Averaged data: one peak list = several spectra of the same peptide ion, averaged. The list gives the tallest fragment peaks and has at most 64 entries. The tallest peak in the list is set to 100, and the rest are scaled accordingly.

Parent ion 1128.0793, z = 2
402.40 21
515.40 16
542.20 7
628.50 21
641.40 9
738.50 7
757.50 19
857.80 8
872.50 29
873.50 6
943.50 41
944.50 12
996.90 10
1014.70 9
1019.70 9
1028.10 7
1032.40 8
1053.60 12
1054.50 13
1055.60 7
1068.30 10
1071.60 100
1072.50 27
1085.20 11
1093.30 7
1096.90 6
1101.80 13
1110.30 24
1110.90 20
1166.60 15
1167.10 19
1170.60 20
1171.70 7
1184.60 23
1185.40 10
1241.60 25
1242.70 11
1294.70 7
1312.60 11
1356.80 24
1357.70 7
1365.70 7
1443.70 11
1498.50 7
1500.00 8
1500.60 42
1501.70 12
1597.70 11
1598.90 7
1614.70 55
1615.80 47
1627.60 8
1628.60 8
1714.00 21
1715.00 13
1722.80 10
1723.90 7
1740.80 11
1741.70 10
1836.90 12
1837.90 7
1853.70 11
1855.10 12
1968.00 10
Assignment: EADLLVNGSDAVQADELLNIR - 0.99
Mods: none
Theoretical neutral mass: 2254.1441 Da
Backbone bonds with an ion: 16 of 20
Protein: Coatomer subunit beta (sec26, Q9UUF7)
Species: Schizosaccharomyces pombe
Order taken from the database: E1-A2, D3-L5, I20-R21
Ions assigned:
402.40 21 y_3
515.40 16 y_4
542.20 7 b_5
628.50 21 y_5
641.40 9 b_6
738.50 7 b_7-NH3
757.50 19 y_6
857.80 8 y_16^2
872.50 29 y_7
873.50 6 y_7 13C
943.50 41 y_8
944.50 12 y_8 13C
996.90 10 unknown
1014.70 9 b_10
1019.70 9 unknown
1028.10 7 y_19^2
1032.40 8 unknown
1053.60 12 y_9-H2O
1054.50 13 y_9-NH3 or y_20-H2O^2
1055.60 7 unknown
1068.30 10 unknown
1071.60 100 y_9
1072.50 27 y_9 13C
1085.20 11 unknown
1093.30 7 unknown
1096.90 6 unknown
1101.80 13 unknown
1110.30 24 unknown
1110.90 20 unknown
1166.60 15 b_12-H2O
1167.10 19 unknown
1170.60 20 y_10
1171.70 7 y_10 13C
1184.60 23 b_12
1185.40 10 b_12 13C
1241.60 25 y_11
1242.70 11 y_11 13C
1294.70 7 b_13-H2O
1312.60 11 b_13
1356.80 24 y_12
1357.70 7 y_12 13C
1365.70 7 b_14-H2O
1443.70 11 y_13
1498.50 7 b_15
1500.00 8 unknown
1500.60 42 y_14
1501.70 12 y_14 13C
1597.70 11 unknown
1598.90 7 unknown
1614.70 55 y_15
1615.80 47 y_15 13C
1627.60 8 b_16
1628.60 8 b_16 13C
1714.00 21 y_16
1715.00 13 y_16 13C
1722.80 10 b_17-H2O
1723.90 7 unknown
1740.80 11 b_17
1741.70 10 b_17 13C
1836.90 12 b_18-NH3
1837.90 7 b_18-NH3 13C
1853.70 11 b_18
1855.10 12 unknown
1968.00 10 b_19

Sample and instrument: The specimen is from Schizosaccharomyces pombe. Fragmentation used: CID. Fragment masses are of low resolution, good to about 0.5 m/z.